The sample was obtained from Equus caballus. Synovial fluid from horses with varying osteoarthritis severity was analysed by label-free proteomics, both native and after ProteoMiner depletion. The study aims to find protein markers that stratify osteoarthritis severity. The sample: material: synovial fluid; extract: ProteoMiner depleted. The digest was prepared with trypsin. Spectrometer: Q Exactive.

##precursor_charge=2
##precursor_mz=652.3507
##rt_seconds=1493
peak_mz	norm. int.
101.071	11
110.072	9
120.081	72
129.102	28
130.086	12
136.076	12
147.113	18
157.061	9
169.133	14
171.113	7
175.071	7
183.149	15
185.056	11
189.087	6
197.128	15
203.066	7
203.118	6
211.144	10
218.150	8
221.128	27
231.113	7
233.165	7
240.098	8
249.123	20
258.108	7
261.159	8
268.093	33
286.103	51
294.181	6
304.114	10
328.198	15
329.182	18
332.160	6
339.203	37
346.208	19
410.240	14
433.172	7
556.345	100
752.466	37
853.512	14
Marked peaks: y1 = 147.113 | y2 = 218.150 | y3 = 346.208 | y5 = 556.345 | y7 = 752.466 | y8 = 853.512 | b2 = 203.066 | b3 = 304.114 | y1-H2O = 129.102 | y1-NH3 = 130.086 | y3-H2O = 328.198 | y3-NH3 = 329.182 | b2-H2O = 185.056 | b3-H2O = 286.103 | b4-H2O = 433.172 | a2 = 175.071 | PV-CO internal = 169.133 | PI-CO internal = 183.149 | ST internal = 189.087 | PV internal = 197.128 | PI internal = 211.144 | TF-CO internal = 221.128 | TF-H2O internal = 231.113 | TF internal = 249.123 | PVP internal = 294.181 | PIQ internal = 339.203 | PIQA internal = 410.240 | Q immonium = 101.071 | F immonium = 120.081
Plausible peptides: {"DSTFTPVPIQAK": "confident, 99%"}
Molecular formula: C59H94N14O19
Calculated monoisotopic mass: 1302.6820 Da
Error: +3.7 ppm
Protein's organism: Equus caballus
Measured neutral mass: 1302.687 Da
Stretches of unproven order: D1-S2, P6-V7, P8-I9